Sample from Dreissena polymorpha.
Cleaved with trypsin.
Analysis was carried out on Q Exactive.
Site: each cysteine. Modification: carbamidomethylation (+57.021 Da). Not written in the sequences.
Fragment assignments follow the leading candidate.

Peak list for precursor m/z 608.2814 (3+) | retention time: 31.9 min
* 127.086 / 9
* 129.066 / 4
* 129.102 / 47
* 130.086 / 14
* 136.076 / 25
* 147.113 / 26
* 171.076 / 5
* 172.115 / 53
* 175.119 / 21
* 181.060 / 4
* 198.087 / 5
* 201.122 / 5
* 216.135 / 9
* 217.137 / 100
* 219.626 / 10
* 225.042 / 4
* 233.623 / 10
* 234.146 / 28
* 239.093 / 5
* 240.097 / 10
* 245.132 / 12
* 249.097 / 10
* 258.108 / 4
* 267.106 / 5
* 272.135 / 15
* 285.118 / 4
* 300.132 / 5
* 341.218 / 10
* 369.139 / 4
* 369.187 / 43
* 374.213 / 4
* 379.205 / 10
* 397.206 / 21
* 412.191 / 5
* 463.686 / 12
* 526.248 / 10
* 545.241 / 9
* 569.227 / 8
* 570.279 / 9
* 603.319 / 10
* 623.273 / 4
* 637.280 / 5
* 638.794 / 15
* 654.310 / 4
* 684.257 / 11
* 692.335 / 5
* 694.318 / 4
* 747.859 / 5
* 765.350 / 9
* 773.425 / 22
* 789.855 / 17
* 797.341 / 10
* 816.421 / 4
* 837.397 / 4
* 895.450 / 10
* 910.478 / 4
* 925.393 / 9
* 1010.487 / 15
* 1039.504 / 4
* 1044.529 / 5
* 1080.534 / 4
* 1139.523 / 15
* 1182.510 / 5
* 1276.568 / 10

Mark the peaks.
* 217.137 = a2+
* 129.102 = y1-H2O+
* 234.146 = y2+
* 147.113 = y1+
* 136.076 = imm Y
* 397.206 = y3+
* 789.855 = y13++
* 1010.487 = y8+
* 1139.523 = y9+
* 638.794 = y10++
* 130.086 = y1-NH3+
* 245.132 = b2+
* 249.097 = internal HE-H2O
* 526.248 = y4+
* 240.097 = internal QE-H2O
* 1276.568 = y10+
* 895.450 = y7+
* 216.135 = y2-H2O+
* 765.350 = y6-NH3+
* 201.122 = internal LS
* 637.280 = y5-NH3+
* 267.106 = internal HE
* 654.310 = y5+
* 694.318 = y11-NH3++
* 837.397 = y14-H2O++
* 258.108 = internal QE

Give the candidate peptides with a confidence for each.
MLSSQHEDLQQEYSK
Confidence: near certain, 99%

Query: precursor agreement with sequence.
A theoretical m/z of 608.2807 puts the error at +1.1 ppm.

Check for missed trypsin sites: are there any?
Count: 0.

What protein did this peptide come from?
Golgi integral membrane protein 4 (DPMN_162102, A0A9D4EPZ3), residues 90 to 104.

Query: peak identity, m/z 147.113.
m/z 147.113 is assigned as y1+, that is, the last residue (K), charge 1+.